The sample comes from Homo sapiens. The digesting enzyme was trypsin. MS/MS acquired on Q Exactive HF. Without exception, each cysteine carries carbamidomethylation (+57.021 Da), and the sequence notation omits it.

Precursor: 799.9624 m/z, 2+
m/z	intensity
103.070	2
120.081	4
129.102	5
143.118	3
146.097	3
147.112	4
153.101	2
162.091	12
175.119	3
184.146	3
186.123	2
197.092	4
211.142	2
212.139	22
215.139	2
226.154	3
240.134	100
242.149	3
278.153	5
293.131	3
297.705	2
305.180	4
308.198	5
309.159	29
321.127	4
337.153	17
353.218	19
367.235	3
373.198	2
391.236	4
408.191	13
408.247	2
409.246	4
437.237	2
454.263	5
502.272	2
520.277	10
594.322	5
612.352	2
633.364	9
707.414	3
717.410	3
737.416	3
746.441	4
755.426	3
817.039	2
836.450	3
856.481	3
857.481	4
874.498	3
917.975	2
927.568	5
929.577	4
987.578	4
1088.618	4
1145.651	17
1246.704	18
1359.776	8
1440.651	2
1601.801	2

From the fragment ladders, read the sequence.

From precursor m/z 799.9624 and charge 2+, the neutral mass comes to 1597.910 Da.

y series from the C-terminal end, starting value H2O + H+ (19.018):
y1 147.112: +128.094 = K
y2 278.153: +131.041 = M
y3 391.236: +113.083 = L/I
y4 520.277: +129.041 = E
y5 633.364: +113.087 = L/I
y6 746.441: +113.077 = L/I
y7 874.498: +128.057 = Q
y8 987.578: +113.080 = L/I
y9 1088.618: +101.040 = T
y10 1145.651: +57.033 = G
y11 1246.704: +101.053 = T
y12 1359.776: +113.072 = L/I
Delta mass, final y ion to intact peptide (MH+): 239.14 = a stretch that the mass alone does not identify

b series, N-terminal end first, starting from the mass of a proton (1.007):
b ion 240.134: +239.127 = a stretch that the mass alone does not identify
b ion 353.218: +113.084 = L/I
b ion 454.263: +101.045 = T

Partial sequence: <239.127>LTGTLQLLELMK. L is written for L/I.

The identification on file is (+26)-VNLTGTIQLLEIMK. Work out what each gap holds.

239.127 = (+26)-VN (calculated 239.127)
The whole peptide comes to 1597.911 Da, against 1597.910 measured.

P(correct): 0.85
Interpreted peaks: y1-18 (129.10); y1 (147.11); a2 (212.14); LT internal (215.14); b2 (240.13); IQ internal (242.15); y2 (278.15); b3 (353.22); y3 (391.24); b4-17 (437.24); b4 (454.26); y4-18 (502.27); y4 (520.28); b6-18 (594.32); y5 (633.36); b7-18 (707.41); y13^2+ (737.42); y6 (746.44); b8-17 (836.45); y7-18 (856.48); y7-17 (857.48); y7 (874.50); y8 (987.58); y9 (1088.62); y10 (1145.65); y11 (1246.70); y12 (1359.78)